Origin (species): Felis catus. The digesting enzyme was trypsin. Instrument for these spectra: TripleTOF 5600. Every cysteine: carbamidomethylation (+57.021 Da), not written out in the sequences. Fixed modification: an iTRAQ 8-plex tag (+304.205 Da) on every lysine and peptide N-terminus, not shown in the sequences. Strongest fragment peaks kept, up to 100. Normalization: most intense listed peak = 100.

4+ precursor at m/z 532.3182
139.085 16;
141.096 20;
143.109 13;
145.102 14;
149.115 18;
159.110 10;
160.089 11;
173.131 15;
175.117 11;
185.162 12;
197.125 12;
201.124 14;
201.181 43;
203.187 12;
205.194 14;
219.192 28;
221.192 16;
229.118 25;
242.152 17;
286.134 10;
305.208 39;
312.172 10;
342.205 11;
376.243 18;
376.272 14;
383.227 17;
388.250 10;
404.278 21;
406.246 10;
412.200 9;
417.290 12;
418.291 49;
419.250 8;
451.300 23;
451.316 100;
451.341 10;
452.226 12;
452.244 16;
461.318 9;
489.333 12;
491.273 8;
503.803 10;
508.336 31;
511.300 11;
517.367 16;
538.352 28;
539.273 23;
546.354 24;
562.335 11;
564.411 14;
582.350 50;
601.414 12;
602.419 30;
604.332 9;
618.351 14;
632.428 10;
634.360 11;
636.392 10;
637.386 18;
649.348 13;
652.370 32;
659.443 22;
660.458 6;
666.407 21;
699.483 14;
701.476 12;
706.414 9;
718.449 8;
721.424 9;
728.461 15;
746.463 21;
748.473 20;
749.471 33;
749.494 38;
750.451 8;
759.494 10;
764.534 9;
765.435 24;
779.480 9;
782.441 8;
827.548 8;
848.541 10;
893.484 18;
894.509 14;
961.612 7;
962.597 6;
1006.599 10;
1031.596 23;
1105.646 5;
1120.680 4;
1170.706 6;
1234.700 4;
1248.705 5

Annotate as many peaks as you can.
* 451.316 = y1 +K
* 538.352 = y2 +S
* 666.407 = y3 +Q
* 779.480 = y4 +L
* 1120.680 = y7 +VEI
* 452.244 = b1 +M(+15.99)
* 539.273 = b2 +S
* 652.370 = b3 +L
* 765.435 = b4 +L
* 893.484 = b5 +Q
* 1006.599 = b6 +L
* 1105.646 = b7 +V
* 1234.700 = b8 +E
* 634.360 = b3-H2O

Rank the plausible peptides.
M(+15.99)SLLQLVEILQSK
Est. probability: 99%

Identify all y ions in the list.
y1, y2, y3, y4 and y7.